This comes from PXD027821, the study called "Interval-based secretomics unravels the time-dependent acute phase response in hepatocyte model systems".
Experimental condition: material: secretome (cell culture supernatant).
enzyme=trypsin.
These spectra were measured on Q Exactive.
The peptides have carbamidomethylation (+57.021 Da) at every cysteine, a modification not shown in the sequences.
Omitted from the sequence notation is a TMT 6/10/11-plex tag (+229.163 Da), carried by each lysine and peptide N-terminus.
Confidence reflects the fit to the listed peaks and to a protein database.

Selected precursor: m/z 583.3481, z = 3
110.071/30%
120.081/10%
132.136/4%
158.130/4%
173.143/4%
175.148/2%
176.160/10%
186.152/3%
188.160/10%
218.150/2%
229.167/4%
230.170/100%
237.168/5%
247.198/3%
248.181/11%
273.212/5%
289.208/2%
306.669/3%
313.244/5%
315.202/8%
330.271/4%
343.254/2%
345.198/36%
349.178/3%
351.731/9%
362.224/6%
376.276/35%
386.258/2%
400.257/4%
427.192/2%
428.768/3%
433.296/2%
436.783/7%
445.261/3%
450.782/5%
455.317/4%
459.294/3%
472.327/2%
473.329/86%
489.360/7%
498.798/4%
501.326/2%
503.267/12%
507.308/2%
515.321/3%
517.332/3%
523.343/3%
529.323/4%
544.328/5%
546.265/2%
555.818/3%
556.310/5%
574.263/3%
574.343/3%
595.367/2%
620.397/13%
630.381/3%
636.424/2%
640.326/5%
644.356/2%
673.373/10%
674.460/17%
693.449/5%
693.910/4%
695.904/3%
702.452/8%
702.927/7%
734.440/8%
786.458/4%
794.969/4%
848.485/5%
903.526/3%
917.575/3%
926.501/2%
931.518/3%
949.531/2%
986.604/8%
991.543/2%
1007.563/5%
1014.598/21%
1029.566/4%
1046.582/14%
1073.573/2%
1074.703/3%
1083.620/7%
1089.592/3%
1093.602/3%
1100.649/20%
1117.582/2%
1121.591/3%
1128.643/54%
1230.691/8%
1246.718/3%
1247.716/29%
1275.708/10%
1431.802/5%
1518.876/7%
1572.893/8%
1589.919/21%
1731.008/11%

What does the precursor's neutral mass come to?
Result 1747.022 Da; calc: (m/z − 1.00728) × 3.

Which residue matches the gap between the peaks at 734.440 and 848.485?
Taking the difference yields 114.045, in agreement with asparagine (N), residue mass 114.043.

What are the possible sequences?
DKPTNNFPK
ID confidence: 99%

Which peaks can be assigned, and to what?
- y(1), 376.276
- y(2), 473.329
- y(2)++, 237.168
- y(3), 620.397
- y(4), 734.440
- y(5), 848.485
- y(6), 949.531
- y(7), 1046.582
- b(1), 345.198
- b(2), 702.452
- b(2)++, 351.731
- b(3)++, 400.257
- b(4)++, 450.782
- b(5), 1014.598
- b(6), 1128.643
- b(7), 1275.708
- y(2)-H2O, 455.317
- y(6)-H2O, 931.518
- y(7)-NH3, 1029.566
- y(8)-NH3++, 693.910
- b(5)-H2O++, 498.798
- b(6)-H2O++, 555.818
- b(6)-NH3++, 556.310
- a(2), 674.460
- a(5), 986.604
- a(6), 1100.649
- a(7), 1247.716
- internal-PTNN, 427.192
- internal-PTNNF, 574.263
- immonium F, 120.081
- tag ion, 230.170

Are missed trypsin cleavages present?
Zero missed sites.

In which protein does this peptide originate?
6-phosphofructo-2-kinase/fructose-2,6-bisphosphatase 2 (PFKFB2, O60825), residues 447 to 455.